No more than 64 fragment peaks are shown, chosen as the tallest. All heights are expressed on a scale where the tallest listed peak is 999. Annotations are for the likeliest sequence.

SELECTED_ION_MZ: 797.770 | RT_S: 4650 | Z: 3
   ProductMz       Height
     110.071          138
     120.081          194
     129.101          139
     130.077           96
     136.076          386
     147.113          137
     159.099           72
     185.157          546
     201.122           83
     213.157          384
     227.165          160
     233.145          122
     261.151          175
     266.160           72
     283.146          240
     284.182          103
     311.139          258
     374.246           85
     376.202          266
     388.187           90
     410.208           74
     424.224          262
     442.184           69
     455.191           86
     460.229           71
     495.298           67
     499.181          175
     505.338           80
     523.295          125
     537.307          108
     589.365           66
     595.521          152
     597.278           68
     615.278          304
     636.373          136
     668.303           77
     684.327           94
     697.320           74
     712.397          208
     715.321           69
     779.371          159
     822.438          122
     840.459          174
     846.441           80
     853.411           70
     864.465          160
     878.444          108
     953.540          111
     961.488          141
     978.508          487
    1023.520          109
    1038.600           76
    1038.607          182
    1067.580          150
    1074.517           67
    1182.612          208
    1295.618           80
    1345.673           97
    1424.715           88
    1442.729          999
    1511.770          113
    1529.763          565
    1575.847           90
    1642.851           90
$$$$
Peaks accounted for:
147.11  y1+ +K
712.40  y6+
840.46  y7+ +Q
953.54  y8+ +L
1067.58  y9+ +N
1182.61  y10+ +D
1345.67  y11+ +Y
1442.73  y12+ +P
1529.76  y13+ +S
1642.85  y14+ +L
213.16  b2+ +IV
523.30  b4+ +YF
636.37  b5+ +L
129.10  y1-H2O+
266.16  y2-H2O+
822.44  y7-H2O+
1424.72  y12-H2O+
495.30  a4+
201.12  internal LS
283.15  internal YF-CO
311.14  internal YF
374.25  internal FLI
410.21  internal VYF
424.22  internal YFL
537.31  internal YFLI
110.07  Imm-H
120.08  Imm-F
136.08  Imm-Y
ID: IVYFLILSPYDNLQSDLIHK, probability 99%
PTMs: none
Share of listed intensity explained: 54%
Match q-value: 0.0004

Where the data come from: Digestion protease: trypsin.